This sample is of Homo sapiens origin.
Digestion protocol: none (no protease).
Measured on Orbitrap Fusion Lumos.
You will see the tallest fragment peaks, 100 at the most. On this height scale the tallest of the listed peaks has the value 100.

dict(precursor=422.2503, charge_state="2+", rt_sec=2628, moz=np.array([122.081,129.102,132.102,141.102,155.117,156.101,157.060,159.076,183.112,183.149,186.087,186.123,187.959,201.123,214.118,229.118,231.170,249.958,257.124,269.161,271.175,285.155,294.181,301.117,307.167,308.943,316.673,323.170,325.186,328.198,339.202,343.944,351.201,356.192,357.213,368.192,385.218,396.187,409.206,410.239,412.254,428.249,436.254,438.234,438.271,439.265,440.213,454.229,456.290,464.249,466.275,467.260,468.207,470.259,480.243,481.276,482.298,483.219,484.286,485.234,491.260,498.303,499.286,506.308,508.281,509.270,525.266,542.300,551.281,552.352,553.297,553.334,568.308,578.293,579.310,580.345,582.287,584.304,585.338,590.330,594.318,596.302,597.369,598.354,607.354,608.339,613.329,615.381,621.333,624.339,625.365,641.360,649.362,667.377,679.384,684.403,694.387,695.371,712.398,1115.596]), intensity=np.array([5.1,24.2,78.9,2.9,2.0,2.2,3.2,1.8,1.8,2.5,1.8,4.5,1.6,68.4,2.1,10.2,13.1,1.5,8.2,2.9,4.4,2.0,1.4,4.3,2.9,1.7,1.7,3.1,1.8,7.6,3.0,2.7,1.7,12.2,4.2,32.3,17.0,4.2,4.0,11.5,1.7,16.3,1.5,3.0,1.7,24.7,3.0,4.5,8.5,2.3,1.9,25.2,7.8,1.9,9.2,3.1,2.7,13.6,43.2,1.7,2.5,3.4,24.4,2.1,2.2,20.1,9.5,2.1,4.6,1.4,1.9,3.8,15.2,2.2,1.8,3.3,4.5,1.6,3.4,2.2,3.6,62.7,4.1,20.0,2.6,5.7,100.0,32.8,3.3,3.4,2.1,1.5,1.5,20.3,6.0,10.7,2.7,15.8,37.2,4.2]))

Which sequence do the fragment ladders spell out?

Precursor m/z = 422.2503, charge = 2+, neutral mass = 842.486 Da.

Here is the y series, read from the C-terminus and starting from water plus a proton (19.018):
y1 132.102: +113.084 = L/I
y2 231.170: +99.068 = V
y? 615.381: +384.211 = an unread stretch
Going from the last y ion to the whole peptide (MH+): 228.11 = perhaps D + L/I, or E + V, or M + P (order unknown)

b series (read from the N-terminus; start 1.007, a proton):
b2 229.118: +228.111 = perhaps D + L/I, or E + V, or M + P (order unknown)
b3 357.213: +128.095 = K
b4 428.249: +71.036 = A
b5 499.286: +71.037 = A
b6 613.329: +114.043 = N
b7 712.398: +99.069 = V
Final b -> MH+ less water: 113.08 = L/I

Putting the steps together: <228.111>KAANVL. This is not a full sequence. L = Leu or Ile.

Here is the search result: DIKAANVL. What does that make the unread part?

228.111: DI, 228.111 by calculation
Its calculated mass is 842.486 Da, and the precursor gives 842.486.

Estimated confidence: 0.98
Explained peaks: 132.102: y1 | 231.170: y2 | 615.381: y6 | 229.118: b2 | 357.213: b3 | 428.249: b4 | 499.286: b5 | 613.329: b6 | 307.167: b6^2+ | 712.398: b7 | 470.259: y5-NH3 | 598.354: y6-NH3 | 339.202: b3-H2O | 410.239: b4-H2O | 481.276: b5-H2O | 596.302: b6-NH3 | 694.387: b7-H2O | 695.371: b7-NH3 | 201.123: a2 | 585.338: a6 | 684.403: a7 | 186.087: internal AN | 186.123: internal NV-CO | 214.118: internal NV | 257.124: internal AAN | 271.175: internal KAA | 285.155: internal ANV | 356.192: internal AANV | 385.218: internal KAAN